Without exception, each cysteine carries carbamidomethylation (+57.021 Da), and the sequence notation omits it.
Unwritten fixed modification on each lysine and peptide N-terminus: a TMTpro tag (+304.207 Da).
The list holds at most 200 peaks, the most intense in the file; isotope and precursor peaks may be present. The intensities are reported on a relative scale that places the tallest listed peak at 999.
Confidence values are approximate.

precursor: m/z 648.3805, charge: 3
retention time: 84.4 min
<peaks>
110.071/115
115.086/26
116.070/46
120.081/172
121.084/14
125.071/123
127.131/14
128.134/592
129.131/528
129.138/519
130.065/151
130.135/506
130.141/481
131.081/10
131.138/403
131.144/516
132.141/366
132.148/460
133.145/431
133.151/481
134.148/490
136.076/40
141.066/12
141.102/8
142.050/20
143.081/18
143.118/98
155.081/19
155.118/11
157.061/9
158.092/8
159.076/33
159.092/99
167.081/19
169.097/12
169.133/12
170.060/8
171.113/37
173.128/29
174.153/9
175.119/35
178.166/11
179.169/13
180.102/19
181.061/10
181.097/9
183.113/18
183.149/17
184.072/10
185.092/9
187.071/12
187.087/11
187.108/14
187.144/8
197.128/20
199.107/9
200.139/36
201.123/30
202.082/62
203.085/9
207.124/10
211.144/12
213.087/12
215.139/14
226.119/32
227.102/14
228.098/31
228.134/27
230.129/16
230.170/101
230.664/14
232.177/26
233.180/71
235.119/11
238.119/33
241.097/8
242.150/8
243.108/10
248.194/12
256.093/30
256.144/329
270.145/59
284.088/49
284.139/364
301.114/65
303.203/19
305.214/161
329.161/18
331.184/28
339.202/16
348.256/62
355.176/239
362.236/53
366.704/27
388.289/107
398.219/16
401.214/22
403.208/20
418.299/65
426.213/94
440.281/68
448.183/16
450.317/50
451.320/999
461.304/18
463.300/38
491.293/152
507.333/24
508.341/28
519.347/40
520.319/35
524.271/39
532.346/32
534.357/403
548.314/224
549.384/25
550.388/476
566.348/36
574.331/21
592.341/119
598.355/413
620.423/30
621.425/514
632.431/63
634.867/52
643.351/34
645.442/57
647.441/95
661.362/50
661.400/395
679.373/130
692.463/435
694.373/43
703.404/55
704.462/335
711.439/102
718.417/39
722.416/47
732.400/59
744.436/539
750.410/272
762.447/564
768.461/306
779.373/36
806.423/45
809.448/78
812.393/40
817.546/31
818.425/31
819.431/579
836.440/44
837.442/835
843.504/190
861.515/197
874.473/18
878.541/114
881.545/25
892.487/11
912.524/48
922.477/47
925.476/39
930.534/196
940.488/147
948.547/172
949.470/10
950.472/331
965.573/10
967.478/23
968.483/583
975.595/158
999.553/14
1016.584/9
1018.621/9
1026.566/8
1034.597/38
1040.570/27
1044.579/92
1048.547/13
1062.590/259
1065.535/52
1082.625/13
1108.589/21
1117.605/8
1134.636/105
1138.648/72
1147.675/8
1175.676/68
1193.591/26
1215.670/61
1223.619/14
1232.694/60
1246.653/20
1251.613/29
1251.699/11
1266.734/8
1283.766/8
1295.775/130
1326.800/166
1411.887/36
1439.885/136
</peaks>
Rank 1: GWLTVSNIGIM[+15.9949]K
Certainty: 0.99
Runners-up: none close
Modifications: oxidation on M11
Chemical formula: C76[13C]14H149N17[15N]4O23S
Monoisotopic mass: 1942.1207 Da
Mass error: -0.5 ppm
Share of listed intensity explained: 53%
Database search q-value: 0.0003
Protein: Dynamin-3 (Dnm3, Q08877)
Position in protein: 530-541
Observed mass: 1942.120 Da
Order taken from the database: none
Assignments: [(127.13, "reporter"), (128.13, "reporter"), (129.13, "reporter"), (129.14, "reporter"), (130.14, "reporter"), (130.14, "reporter"), (131.14, "reporter"), (131.14, "reporter"), (132.14, "reporter"), (132.15, "reporter"), (133.15, "reporter"), (133.15, "reporter"), (134.15, "reporter"), (159.09, "Imm-W"), (305.21, "cleaved tag"), (362.24, "b1"), (451.32, "y1"), (520.32, "a2"), (534.36, "y2-CH4SO"), (548.31, "b2"), (598.36, "y2"), (647.44, "y3-CH4SO"), (661.40, "b3"), (704.46, "y4-CH4SO"), (711.44, "y3"), (744.44, "b4-H2O"), (762.45, "b4"), (768.46, "y4"), (817.55, "y5-CH4SO"), (843.50, "b5-H2O"), (861.52, "b5"), (881.55, "y5"), (930.53, "b6-H2O"), (948.55, "b6"), (1018.62, "y7-CH4SO"), (1034.60, "a7"), (1044.58, "b7-H2O"), (1062.59, "b7"), (1082.63, "y7"), (1147.68, "a8"), (1175.68, "b8"), (1215.67, "b9-NH3"), (1232.69, "b9")]
Apparently also in the isolation window: WTSASMPWAAVK (3+, m/z 648.36): y2 550.39, b2 592.34, y3 621.43, b3 679.37, y4 692.46, b4 750.41, b5 837.44, y5 878.54, b6 968.48, y6 975.60, b7 1065.54, b8 1251.61

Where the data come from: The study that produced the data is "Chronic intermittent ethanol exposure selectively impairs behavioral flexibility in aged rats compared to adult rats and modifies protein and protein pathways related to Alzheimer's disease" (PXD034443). Sample source (organism): Rattus norvegicus. Recorded for this sample: material: hippocampus; time: aged (70 weeks old at start); tmt mix: ethanol gavage and water gavage rats; fraction: 22. The digestion used trypsin. What were the spectra measured on? Q Exactive HF.